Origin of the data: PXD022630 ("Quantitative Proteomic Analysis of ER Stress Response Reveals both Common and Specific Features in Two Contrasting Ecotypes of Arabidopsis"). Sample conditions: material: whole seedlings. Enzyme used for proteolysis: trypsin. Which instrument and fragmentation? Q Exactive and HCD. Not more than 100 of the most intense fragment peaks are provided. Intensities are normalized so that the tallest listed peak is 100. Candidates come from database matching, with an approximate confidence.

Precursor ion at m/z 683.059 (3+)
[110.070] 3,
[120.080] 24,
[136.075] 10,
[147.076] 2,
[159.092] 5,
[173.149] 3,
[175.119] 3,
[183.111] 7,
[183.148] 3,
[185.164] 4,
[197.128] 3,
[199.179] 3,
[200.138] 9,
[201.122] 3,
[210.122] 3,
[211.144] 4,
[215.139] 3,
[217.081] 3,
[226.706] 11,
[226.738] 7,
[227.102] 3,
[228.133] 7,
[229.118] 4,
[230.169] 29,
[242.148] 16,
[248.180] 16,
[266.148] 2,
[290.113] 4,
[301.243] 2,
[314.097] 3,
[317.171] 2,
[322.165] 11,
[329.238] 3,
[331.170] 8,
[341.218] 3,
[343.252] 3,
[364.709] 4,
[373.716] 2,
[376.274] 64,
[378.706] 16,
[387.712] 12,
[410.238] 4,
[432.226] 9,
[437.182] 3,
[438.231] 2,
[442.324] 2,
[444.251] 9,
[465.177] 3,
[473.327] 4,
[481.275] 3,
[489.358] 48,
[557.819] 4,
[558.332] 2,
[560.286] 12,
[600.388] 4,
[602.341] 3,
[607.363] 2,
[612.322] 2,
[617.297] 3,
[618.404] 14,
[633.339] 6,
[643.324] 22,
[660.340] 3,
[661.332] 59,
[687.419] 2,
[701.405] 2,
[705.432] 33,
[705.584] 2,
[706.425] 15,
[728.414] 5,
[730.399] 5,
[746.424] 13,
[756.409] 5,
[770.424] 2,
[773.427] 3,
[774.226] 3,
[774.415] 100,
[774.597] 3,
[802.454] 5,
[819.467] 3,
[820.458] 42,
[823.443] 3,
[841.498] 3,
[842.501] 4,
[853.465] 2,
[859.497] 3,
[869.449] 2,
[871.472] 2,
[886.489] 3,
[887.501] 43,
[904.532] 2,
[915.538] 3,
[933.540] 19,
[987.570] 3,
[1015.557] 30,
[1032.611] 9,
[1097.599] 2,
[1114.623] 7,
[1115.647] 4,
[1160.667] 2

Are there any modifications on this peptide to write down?
Yes. Modification list: a TMT 6/10/11-plex tag on the N-terminus and a TMT 6/10/11-plex tag on K14.

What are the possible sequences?
(+229.16)-SDQTLIQVIDSEIK(+229.16)
Confidence in the match: firm, 99%

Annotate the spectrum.
TL-H2O internal at 197.128 | QV-CO internal at 200.138 | ID-CO internal at 201.122 | TL internal at 215.139 | SE internal at 217.081 | QV internal at 228.133 | ID internal at 229.118 | cleaved tag at 230.169 | IQ internal at 242.148 | IQV internal at 341.218 | y1 at 376.274 | b2 at 432.226 | y2 at 489.358 | b3 at 560.286 | y3-H2O at 600.388 | y3 at 618.404 | a4 at 633.339 | b4-H2O at 643.324 | b4 at 661.332 | y4-H2O at 687.419 | y4 at 705.432 | y4 M+1 at 706.425 | a5 at 746.424 | b5-H2O at 756.409 | b5 at 774.415 | y5-H2O at 802.454 | y5 at 820.458 | a6 at 859.497 | b6 at 887.501 | y6-H2O at 915.538 | y6 at 933.540 | a7 at 987.570 | b7 at 1015.557 | y7 at 1032.611 | b8-NH3 at 1097.599 | b8 at 1114.623 | y8 at 1160.667